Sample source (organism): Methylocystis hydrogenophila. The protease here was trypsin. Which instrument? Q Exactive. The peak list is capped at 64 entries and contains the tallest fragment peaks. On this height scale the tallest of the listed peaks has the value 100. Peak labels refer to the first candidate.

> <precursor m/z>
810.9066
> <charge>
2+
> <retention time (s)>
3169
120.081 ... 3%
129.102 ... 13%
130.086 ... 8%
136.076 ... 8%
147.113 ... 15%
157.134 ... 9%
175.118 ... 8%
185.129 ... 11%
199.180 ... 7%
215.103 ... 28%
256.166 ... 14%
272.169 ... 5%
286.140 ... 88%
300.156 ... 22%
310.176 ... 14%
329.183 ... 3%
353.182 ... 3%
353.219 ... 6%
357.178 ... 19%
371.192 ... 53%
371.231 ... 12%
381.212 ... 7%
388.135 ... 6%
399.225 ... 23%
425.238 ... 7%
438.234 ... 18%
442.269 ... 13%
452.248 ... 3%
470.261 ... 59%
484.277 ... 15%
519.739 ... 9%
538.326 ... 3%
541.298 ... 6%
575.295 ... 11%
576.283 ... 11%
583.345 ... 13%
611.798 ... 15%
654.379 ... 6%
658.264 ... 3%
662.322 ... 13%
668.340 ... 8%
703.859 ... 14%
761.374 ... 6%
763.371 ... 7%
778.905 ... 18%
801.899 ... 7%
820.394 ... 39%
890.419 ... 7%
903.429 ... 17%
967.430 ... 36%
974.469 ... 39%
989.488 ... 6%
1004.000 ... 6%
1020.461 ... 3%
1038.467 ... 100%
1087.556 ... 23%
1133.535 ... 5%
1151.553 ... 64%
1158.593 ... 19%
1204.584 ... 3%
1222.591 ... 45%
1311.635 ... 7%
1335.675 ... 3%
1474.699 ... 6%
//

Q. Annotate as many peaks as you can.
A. {"y1": 147.113, "y2": 310.176, "y3": 381.212, "y4": 438.234, "y5": 575.295, "y6": 662.322, "y7": 763.371, "y8": 820.394, "y9": 967.430, "y10": 1038.467, "y10(2+)": 519.739, "y11": 1151.553, "y11(2+)": 576.283, "y12": 1222.591, "y12(2+)": 611.798, "y13": 1335.675, "y13(2+)": 668.340, "y14(2+)": 703.859, "y15(2+)": 761.374, "b2": 215.103, "b3": 286.140, "b4": 399.225, "b5": 470.261, "b6": 583.345, "b7": 654.379, "b14": 1311.635, "b15": 1474.699, "y1-18": 129.102, "y1-17": 130.086, "y9-64": 903.429, "y10-64": 974.469, "y10-18": 1020.461, "y11-64": 1087.556, "y11-18": 1133.535, "y12-64": 1158.593, "y12-18": 1204.584, "b5-18": 452.248, "a4": 371.231, "a5": 442.269, "precursor-64(2+)": 778.905, "precursor-18(2+)": 801.899, "internal AL-28": 157.134, "internal AL": 185.129, "internal ALA": 256.166, "internal DAL": 300.156, "internal DALA": 371.192, "imm. Y": 136.076}

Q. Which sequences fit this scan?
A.
  VDALAIAM[+15.9949]GTSHGAYK (prob. 99%)

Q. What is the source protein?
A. Fructose-1,6-bisphosphate aldolase (cfxB, A0A9W6LTY5, Methylocystis echinoides), residues 187 to 202; the same sequence is also encoded elsewhere (other genes: 2).

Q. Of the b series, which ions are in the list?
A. b2, b3, b4, b5, b6, b7, b14 and b15.